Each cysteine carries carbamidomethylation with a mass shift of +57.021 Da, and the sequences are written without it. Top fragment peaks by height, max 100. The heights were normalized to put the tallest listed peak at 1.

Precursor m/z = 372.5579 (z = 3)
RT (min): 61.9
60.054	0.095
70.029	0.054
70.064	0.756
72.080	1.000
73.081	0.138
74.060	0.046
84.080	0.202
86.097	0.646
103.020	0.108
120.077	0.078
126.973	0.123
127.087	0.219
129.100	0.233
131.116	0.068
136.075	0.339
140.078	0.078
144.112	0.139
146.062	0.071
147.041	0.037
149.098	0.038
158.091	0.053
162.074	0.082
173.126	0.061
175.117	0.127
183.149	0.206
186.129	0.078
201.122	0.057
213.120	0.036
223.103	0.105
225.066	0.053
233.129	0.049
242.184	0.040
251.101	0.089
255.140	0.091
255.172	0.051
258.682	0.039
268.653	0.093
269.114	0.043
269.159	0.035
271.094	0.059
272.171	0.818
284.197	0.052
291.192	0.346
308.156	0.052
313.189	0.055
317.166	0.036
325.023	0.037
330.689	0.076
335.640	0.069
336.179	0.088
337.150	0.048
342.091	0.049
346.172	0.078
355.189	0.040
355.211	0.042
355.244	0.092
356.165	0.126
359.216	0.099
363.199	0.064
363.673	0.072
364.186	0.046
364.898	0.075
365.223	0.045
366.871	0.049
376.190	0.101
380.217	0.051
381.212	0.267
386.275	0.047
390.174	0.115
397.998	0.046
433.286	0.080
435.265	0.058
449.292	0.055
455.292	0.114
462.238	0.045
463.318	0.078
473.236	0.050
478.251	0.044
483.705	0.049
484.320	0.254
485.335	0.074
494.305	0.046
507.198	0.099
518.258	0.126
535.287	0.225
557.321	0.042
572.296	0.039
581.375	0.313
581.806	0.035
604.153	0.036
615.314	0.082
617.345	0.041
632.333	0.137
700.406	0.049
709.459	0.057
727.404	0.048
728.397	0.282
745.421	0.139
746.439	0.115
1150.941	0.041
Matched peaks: 70.06 = imm. P, 72.08 = imm. V, 86.10 = imm. L/I, 136.08 = imm. Y, 158.09 = y1-NH3, 173.13 = int(SL-CO), 175.12 = y1, 201.12 = int(SL), 223.10 = a2, 251.10 = b2, 269.16 = int(K[+43.0058]P), 272.17 = y2, 291.19 = y5++, 308.16 = b5-NH3++, 346.17 = b3-H2O, 364.19 = b3, 433.29 = y7++, 484.32 = y4, 518.26 = b4-NH3, 535.29 = b4, 581.38 = y5, 615.31 = b5-NH3, 632.33 = b5, 727.40 = b6-H2O, 728.40 = b6-NH3, 745.42 = b6
Best hit: YSLK[+43.0058]PLVPR - 0.90
Modified residues: carbamylation on K4
Elemental formula: C52H86N14O13
Bonds covered: 7 of 8
Precursor neutral mass: 1114.652 Da

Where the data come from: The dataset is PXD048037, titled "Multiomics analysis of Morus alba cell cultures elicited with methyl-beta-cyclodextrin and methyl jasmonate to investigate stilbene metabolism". The sample under study is from Morus alba. Sample details: material: suspension culture cells; extract: total protein, phenol extraction, tryptic digest. Protease for the digest: trypsin. Fragment spectra were generated by CID and measured on 6550 iFunnel Q-TOF LC/MS.